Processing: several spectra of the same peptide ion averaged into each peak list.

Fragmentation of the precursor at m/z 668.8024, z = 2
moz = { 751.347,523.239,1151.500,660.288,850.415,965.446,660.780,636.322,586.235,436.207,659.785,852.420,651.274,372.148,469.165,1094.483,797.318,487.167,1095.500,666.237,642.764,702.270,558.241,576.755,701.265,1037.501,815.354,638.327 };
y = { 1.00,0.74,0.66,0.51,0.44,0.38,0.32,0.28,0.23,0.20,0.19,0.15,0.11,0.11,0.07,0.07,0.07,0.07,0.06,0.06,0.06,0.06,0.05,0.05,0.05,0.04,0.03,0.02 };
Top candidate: GQGEDVDISSSSR (confident)
Calculated monoisotopic mass: 1335.5903 Da
Backbone bonds with an ion: 8 of 12
Stretches of unproven order: G1-Q2, S10-R13
Labelled peaks:
372.148 b4
436.207 y4
469.165 b5-H2O
487.167 b5
523.239 y5
558.241 a6
586.235 b6
636.322 y6
659.785 parent-H2O^2
660.288 parent-NH3^2
660.780 parent-NH3^2 iso1
701.265 b7
751.347 y7
797.318 b8-NH3
850.415 y8
965.446 y9
1094.483 y10
1095.500 y10 iso1
1151.500 y11

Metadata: The sample material stems from Zea mays. Method used for fragmentation: CID.